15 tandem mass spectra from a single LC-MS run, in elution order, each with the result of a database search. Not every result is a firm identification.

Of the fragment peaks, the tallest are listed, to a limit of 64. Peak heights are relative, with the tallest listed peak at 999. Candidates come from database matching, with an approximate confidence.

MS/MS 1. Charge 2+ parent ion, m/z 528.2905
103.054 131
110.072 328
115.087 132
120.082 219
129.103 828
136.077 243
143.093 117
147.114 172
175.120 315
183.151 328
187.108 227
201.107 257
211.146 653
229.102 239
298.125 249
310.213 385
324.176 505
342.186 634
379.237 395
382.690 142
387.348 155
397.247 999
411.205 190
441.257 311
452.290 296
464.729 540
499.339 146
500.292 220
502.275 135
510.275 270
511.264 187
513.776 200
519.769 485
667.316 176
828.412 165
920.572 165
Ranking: no reliable match

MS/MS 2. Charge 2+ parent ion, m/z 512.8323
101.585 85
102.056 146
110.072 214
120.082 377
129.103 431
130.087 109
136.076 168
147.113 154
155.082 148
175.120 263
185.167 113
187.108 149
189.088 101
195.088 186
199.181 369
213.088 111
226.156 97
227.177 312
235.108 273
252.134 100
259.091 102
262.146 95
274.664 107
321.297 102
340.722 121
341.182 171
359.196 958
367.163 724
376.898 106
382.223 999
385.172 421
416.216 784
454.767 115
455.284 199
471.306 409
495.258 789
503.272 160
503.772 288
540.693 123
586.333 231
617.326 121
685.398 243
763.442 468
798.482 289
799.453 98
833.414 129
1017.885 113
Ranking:
1) LILVDPARK (fairly confident)
Mods: none; Bond coverage: 5 of 8; Protein match: 2,3-bisphosphoglycerate-independent phosphoglycerate mutase (gpmI, A0A4P6HKY4); Position in protein: 464-472
Fragment ions:
- 147.113: y1
- 471.306: y4
- 586.333: y5
- 685.398: y6
- 798.482: y7
- 227.177: b2
- 129.103: y1-H2O
- 130.087: y1-NH3
- 199.181: a2

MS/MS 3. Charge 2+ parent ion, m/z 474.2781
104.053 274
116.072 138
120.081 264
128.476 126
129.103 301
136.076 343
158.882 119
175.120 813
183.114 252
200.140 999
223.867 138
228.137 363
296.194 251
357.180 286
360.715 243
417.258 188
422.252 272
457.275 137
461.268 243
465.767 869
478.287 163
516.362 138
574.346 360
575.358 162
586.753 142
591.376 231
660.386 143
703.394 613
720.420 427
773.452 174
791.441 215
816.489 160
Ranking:
1) NLEIFRR (fairly confident)
Mods: none; Bond coverage: 5 of 6; Protein match: DNA mismatch repair protein MutS (mutS, A0A4P6HQQ4); Position in protein: 279-285
Fragment ions:
- 175.120: y1
- 478.287: y3
- 591.376: y4
- 296.194: y4++
- 720.420: y5
- 360.715: y5++
- 417.258: y6++
- 228.137: b2
- 357.180: b3
- 773.452: b6
- 461.268: y3-NH3
- 574.346: y4-NH3
- 703.394: y5-NH3
- 816.489: y6-NH3
- 200.140: a2
- 465.767: precursor-NH3++
- 120.081: F immonium

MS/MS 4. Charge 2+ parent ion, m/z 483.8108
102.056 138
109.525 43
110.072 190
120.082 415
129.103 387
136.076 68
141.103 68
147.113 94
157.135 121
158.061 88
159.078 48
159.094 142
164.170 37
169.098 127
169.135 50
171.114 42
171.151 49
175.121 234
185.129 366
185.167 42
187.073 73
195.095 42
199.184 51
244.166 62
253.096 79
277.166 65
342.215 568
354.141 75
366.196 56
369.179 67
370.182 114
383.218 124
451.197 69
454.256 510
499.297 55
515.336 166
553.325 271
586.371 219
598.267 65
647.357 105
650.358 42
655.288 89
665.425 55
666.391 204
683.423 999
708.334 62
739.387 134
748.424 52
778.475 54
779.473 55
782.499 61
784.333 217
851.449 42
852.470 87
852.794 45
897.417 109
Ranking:
1) LAVPAGAVIR (fairly confident)
Mods: none; Bond coverage: 5 of 9; Protein match: Efflux RND transporter periplasmic adaptor subunit (C3Y92_13435, A0A4P6HPX9); Position in protein: 331-340
Fragment ions:
- 175.121: y1
- 515.336: y5
- 586.371: y6
- 683.423: y7
- 342.215: y7++
- 782.499: y8
- 185.129: b2
- 666.391: y7-NH3
- 157.135: a2
Further peaks fit a co-eluting peptide: HDTPFGELVAAHR, 3+, precursor 483.92. Ions: b2 253.096, b3 354.141, y3 383.218, b4 451.197, y4 454.256, y5 553.325, b5 598.267, b6 655.288, b7 784.333, y8 852.470, b8 897.417

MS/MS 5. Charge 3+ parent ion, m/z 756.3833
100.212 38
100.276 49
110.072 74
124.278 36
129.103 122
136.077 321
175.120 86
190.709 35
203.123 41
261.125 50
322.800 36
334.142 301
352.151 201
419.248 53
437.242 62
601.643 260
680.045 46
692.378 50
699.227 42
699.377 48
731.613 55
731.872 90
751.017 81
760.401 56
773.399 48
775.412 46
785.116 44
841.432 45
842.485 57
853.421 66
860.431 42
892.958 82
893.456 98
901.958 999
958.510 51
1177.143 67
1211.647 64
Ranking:
1) MGYIPITKM[+15.9949]QVERDAQGNVT (tentative)
Fragment ions:
- 860.431: y8
- 853.421: y15++
- 901.958: y16++
- 958.510: y17++
- 892.958: y16-H2O++
- 893.456: y16-NH3++
- 773.399: b13-H2O++
- 136.077: Y immonium

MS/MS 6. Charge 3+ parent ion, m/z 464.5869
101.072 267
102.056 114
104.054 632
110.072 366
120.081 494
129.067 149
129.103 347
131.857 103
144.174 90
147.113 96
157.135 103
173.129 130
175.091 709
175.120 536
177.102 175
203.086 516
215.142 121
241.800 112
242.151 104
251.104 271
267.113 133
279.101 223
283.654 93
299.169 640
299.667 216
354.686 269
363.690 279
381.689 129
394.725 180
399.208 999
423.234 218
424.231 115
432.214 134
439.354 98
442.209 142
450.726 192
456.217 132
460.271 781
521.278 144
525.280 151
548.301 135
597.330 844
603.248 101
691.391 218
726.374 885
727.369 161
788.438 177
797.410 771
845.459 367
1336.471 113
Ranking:
1) GALTGFGPGIDMKK (confident)
Mods: none; Bond coverage: 8 of 13; Protein match: methylated-DNA--[protein]-cysteine S-methyltransferase (C3Y92_18080, A0A4V0YR97); Position in protein: 135-148
Fragment ions:
- 147.113: y1
- 521.278: y4
- 691.391: y6
- 788.438: y7
- 394.725: y7++
- 845.459: y8
- 423.234: y8++
- 525.280: y10++
- 129.067: b2
- 242.151: b3
- 129.103: y1-H2O
- 101.072: a2
- 104.054: M immonium
- 120.081: F immonium

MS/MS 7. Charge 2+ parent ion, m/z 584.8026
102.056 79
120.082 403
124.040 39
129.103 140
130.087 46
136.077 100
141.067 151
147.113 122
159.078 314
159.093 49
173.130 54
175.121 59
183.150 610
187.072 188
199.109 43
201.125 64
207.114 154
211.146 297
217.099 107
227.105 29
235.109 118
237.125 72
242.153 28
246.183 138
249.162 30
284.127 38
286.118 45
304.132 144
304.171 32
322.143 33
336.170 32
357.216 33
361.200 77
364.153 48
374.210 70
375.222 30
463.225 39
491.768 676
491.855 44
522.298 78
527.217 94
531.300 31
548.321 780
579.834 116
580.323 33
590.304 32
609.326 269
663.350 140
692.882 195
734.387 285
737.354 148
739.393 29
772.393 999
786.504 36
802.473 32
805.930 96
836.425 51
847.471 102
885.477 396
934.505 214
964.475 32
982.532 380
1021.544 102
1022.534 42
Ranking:
1) GEPLYSFEVK (confident)
Mods: none; Bond coverage: 8 of 9; Protein match: Membrane fusion protein biotin-lipoyl like domain-containing protein (C3Y92_05345, A0A4P6HI28); Position in protein: 70-79
Fragment ions:
- 147.113: y1
- 246.183: y2
- 375.222: y3
- 522.298: y4
- 609.326: y5
- 772.393: y6
- 885.477: y7
- 982.532: y8
- 491.768: y8++
- 187.072: b2
- 284.127: b3
- 129.103: y1-H2O
- 130.087: y1-NH3
- 357.216: y3-H2O
- 159.078: a2
- 183.150: internal-PL-CO
- 199.109: internal-EP-CO
- 207.114: internal-SF-CO
- 211.146: internal-PL
- 217.099: internal-SF-H2O
- 227.105: internal-EP
- 235.109: internal-SF
- 364.153: internal-SFE
- 374.210: internal-PLY
- 463.225: internal-SFEV
- 527.217: internal-YSFE
- 737.354: internal-PLYSFE
- 102.056: E immonium
- 120.082: F immonium
- 136.077: Y immonium

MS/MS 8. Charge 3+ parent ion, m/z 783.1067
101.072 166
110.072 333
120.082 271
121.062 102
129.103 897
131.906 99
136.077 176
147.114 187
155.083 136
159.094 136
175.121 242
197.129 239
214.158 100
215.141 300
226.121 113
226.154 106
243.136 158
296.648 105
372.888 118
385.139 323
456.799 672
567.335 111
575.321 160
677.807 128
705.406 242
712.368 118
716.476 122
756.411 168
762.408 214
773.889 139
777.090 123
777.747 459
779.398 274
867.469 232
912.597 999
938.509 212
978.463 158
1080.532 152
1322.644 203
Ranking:
1) ELLSKYGFPGDDIPVIKGSALK (fairly confident)
Mods: none; Bond coverage: 6 of 21; Protein match: Elongation factor Tu (tuf, A0A4P6HN18); Position in protein: 156-177
Fragment ions:
- 147.114: y1
- 716.476: y7
- 912.597: y9
- 456.799: y9++
- 705.406: y14++
- 243.136: b2
- 938.509: b8
- 1322.644: b12
- 129.103: y1-H2O
- 215.141: a2
- 777.090: precursor-H2O+++
- 385.139: internal-PGDD
- 120.082: F immonium
- 136.077: Y immonium

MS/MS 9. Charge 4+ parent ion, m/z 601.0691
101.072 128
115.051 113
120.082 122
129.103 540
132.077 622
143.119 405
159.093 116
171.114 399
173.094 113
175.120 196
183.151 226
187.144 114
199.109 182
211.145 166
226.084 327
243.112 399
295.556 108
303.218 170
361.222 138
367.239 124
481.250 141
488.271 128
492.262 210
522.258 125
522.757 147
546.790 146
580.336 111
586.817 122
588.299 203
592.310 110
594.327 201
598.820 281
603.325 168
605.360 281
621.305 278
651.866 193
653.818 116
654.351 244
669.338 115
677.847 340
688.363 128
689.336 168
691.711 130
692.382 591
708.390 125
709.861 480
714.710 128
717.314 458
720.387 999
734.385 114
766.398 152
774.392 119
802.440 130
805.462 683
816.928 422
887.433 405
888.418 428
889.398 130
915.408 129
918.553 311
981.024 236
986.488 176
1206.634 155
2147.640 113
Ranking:
1) NQPTPMRDSEAQKILSLMVSR (fairly confident)
Mods: none; Bond coverage: 8 of 20; Protein match: Transcription termination/antitermination protein NusG (nusG, A0A4P6HJ88); Position in protein: 104-124
Fragment ions:
- 175.120: y1
- 361.222: y3
- 492.262: y4
- 692.382: y6
- 805.462: y7
- 918.553: y8
- 981.024: y17++
- 654.351: y17+++
- 720.387: y19+++
- 243.112: b2
- 226.084: b2-NH3
- 101.072: Q immonium

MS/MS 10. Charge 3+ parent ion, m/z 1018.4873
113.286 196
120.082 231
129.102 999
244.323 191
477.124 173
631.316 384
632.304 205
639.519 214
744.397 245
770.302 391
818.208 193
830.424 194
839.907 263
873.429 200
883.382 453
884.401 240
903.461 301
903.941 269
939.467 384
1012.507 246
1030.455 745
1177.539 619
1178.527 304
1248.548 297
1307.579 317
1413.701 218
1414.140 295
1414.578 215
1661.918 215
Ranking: no reliable match

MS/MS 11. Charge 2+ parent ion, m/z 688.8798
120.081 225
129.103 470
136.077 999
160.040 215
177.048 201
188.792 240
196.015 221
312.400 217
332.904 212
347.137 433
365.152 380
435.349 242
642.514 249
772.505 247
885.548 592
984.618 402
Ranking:
1) GDGYVNDLLAVIK (tentative)
Fragment ions:
- 885.548: y8
- 984.618: y9
- 129.103: y1-H2O
- 136.077: Y immonium

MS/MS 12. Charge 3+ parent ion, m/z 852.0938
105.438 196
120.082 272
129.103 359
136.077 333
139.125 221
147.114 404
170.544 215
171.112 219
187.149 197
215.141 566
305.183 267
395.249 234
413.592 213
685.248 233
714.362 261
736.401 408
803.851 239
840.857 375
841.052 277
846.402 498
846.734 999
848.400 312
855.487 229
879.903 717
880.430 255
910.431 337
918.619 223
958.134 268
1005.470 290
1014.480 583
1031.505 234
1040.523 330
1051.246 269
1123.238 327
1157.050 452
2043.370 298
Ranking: no reliable match

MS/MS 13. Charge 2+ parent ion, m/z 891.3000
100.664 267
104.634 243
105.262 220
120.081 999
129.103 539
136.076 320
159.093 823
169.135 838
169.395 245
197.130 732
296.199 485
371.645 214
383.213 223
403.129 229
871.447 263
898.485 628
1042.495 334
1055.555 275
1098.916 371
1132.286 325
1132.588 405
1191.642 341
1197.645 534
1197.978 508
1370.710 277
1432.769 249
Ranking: no peptide assigned

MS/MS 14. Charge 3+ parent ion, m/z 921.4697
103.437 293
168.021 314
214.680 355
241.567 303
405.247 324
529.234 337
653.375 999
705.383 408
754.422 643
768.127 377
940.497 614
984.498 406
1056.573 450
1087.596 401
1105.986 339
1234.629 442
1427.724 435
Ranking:
1) VVAETFPMAFELGPEGFWTPVANPR (tentative)
Fragment ions:
- 653.375: y6
- 754.422: y7
- 940.497: y8
- 1427.724: y13

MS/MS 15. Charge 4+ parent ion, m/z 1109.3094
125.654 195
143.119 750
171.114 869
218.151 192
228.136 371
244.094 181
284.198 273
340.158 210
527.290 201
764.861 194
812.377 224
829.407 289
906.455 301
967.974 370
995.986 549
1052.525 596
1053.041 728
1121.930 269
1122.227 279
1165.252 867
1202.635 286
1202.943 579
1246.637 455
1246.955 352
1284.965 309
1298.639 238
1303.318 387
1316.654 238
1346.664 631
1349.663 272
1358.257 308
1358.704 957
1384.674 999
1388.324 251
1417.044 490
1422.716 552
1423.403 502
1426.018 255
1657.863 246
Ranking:
1) AVINEGNMLEYLRTDPNTSVILGYIENVEHGADFIEQAAK (tentative)
Fragment ions:
- 218.151: y2
- 829.407: y15++
- 995.986: y18++
- 1052.525: y19++
- 1202.635: y32+++
- 1303.318: y35+++
- 171.114: b2
- 284.198: b3
- 527.290: b5
- 1349.663: y25-NH3++
- 812.377: b8-NH3
- 143.119: a2
- 244.094: internal-GAD

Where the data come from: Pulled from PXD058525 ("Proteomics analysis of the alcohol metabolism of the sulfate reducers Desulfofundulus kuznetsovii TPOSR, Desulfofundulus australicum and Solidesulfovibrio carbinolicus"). The proteins were cleaved with trypsin. MS/MS on Orbitrap Exploris 480, fragmentation by HCD.